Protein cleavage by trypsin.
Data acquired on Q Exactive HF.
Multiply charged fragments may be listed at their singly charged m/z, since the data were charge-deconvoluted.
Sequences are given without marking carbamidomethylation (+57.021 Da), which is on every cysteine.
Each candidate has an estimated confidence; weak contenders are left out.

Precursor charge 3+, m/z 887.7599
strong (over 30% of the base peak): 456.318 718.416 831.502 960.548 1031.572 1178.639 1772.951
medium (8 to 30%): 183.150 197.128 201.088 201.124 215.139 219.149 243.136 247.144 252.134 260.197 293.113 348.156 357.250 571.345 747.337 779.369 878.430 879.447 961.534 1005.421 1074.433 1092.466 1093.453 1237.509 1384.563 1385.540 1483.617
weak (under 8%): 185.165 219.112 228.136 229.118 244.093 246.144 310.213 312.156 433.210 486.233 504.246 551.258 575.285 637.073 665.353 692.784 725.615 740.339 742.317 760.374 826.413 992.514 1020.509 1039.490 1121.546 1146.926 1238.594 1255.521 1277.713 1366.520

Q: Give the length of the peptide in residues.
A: Number of residues: 24.

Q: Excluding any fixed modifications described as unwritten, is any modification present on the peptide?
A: Yep: oxidation on M4.

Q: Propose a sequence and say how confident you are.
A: TVGM(+15.99)VAGDEESYEVFAEIFDPVIK
Confidence: 99%

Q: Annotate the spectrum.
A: 197.128 (internal-PV), 201.088 (internal-AE), 201.124 (b2), 215.139 (internal-EI-CO), 219.112 (internal-FA), 219.149 (internal-VF-CO), 228.136 (internal-VAG), 229.118 (internal-EV), 243.136 (internal-EI), 244.093 (internal-AGD), 247.144 (internal-VF), 260.197 (y2), 293.113 (internal-YE), 310.213 (internal-PVI), 312.156 (internal-DPV), 348.156 (internal-FAE), 456.318 (y4), 486.233 (b5-H2O), 504.246 (b5), 571.345 (y5), 575.285 (b6), 718.416 (y6), 747.337 (b8), 831.502 (y7), 960.548 (y8), 1005.421 (b10), 1031.572 (y9), 1074.433 (b11-H2O), 1092.466 (b11), 1178.639 (y10), 1237.509 (b12-H2O), 1255.521 (b12), 1277.713 (y11), 1384.563 (b13), 1483.617 (b14)

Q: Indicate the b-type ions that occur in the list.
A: b2, b5, b6, b8, b10, b11, b12, b13 and b14.

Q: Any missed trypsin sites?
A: The peptide contains none.

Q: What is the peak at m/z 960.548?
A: The m/z 960.548 peak is y8, meaning the last 8 residues (EIFDPVIK), charge 1+.

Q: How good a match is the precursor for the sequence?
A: Compared with the calculated m/z (887.7595), the error amounts to +0.4 ppm.